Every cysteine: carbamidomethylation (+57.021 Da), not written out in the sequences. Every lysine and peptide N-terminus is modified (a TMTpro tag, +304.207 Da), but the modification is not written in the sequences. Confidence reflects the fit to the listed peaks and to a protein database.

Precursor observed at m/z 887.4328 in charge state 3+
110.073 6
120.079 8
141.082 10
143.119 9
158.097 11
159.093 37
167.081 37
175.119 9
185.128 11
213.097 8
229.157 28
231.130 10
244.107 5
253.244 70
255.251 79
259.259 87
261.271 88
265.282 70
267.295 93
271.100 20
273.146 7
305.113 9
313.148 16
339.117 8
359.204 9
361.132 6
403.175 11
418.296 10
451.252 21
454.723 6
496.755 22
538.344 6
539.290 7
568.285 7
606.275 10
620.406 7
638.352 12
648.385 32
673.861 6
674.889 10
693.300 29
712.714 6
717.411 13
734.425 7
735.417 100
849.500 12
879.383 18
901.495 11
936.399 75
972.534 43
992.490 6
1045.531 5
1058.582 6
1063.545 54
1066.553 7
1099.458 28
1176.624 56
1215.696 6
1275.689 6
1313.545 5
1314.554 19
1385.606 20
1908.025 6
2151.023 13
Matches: {"LTESPCALVASQYGWSGNMER": 0.99}
Chemical formula: C108[13C]7H179N29[15N]2O37S2 | Monoisotopic mass: 2659.2695 Da | Precursor mass error: +2.7 ppm | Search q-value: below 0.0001 | Protein's organism: Cricetulus griseus | Order not fixed by the main ion series: T2-E3, P5-C6, S11-Q12, G17-E20
Matched peaks:
110.073 6 ?
120.079 8 ?
141.082 10 ?
143.119 9 ?
158.097 11 ?
159.093 37 imm(W)
167.081 37 ?
175.119 9 y1
185.128 11 ?
213.097 8 ?
229.157 28 ?
231.130 10 ?
244.107 5 ?
253.244 70 ?
255.251 79 ?
259.259 87 ?
261.271 88 ?
265.282 70 ?
267.295 93 ?
271.100 20 ?
273.146 7 ?
305.113 9 ?
313.148 16 ?
339.117 8 ?
359.204 9 ?
361.132 6 ?
403.175 11 ?
418.296 10 b1
451.252 21 ?
454.723 6 ?
496.755 22 ?
538.344 6 ?
539.290 7 ?
568.285 7 ?
606.275 10 y5
620.406 7 a3
638.352 12 ?
648.385 32 b3
673.861 6 ?
674.889 10 ?
693.300 29 y6
712.714 6 ?
717.411 13 b4-H2O
734.425 7 ?
735.417 100 b4
849.500 12 ?
879.383 18 y7
901.495 11 ?
936.399 75 y8
972.534 43 ?
992.490 6 b6
1045.531 5 b7-H2O
1058.582 6 ?
1063.545 54 b7
1066.553 7 ?
1099.458 28 y9
1176.624 56 b8
1215.696 6 ?
1275.689 6 b9
1313.545 5 ?
1314.554 19 y11
1385.606 20 y12
1908.025 6 ?
2151.023 13 ?

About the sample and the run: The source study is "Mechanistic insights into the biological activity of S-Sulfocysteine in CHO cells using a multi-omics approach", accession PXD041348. Species sampled: Cricetulus griseus. Experimental condition: run type: fraction series; strain: CHO-K1 GS; material: cells; extract: tryptic peptides, high pH reversed-phase fraction; fraction: fraction 3. Proteins were subjected to digestion with trypsin. Run on timsTOF Pro.